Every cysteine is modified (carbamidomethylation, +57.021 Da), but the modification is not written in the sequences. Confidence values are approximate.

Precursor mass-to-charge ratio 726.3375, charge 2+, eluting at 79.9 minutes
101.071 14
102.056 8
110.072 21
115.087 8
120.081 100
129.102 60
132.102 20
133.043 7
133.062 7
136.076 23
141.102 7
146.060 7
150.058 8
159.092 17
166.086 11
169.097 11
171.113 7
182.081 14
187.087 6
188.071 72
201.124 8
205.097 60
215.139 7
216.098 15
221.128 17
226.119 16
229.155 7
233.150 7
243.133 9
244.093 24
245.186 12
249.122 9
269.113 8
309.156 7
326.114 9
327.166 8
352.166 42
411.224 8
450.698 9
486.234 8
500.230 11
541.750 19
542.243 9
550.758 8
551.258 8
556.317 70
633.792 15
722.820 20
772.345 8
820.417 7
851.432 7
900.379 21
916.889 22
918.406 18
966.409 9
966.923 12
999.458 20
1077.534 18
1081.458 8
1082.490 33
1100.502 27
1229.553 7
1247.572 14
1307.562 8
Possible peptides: {"KAHTMTDDVTFW": "85%"}
PTMs: none; Elemental formula: C65H94N16O20S; Calculated monoisotopic mass: 1450.6551 Da; Precursor mass error: +3.7 ppm; Explained intensity: 39%; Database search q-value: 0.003; Protein: Clathrin heavy chain 1 (CLTC, Q00610); Position in protein: 100-111; Observed mass: 1450.660 Da; Termini: one end was not made by the enzyme; Order not fixed by the main ion series: K1-D8
Marked peaks:
110.07 → immonium H
120.08 → immonium F
159.09 → immonium W
187.09 → y1-H2O
205.10 → y1
352.17 → y2
450.70 → b8^2
500.23 → b9^2
541.75 → b10-H2O^2
542.24 → b10-NH3^2
550.76 → b10^2
551.26 → b10^2 iso1
900.38 → b8
999.46 → b9
1082.49 → b10-H2O
1100.50 → b10
1229.55 → b11-H2O
1247.57 → b11

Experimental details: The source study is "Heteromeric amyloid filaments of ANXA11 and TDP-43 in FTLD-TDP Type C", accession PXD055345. The origin of the sample is Homo sapiens. Sample conditions: material: prefrontal cortex, sarkosyl-insoluble filament extract; clinical group: FTLD-TDP type C; extract: sarkosyl-insoluble, chymotrypsin digest; fraction: 3. The protein sample was treated with chymotrypsin for digestion. Measured on Q Exactive Plus (HCD).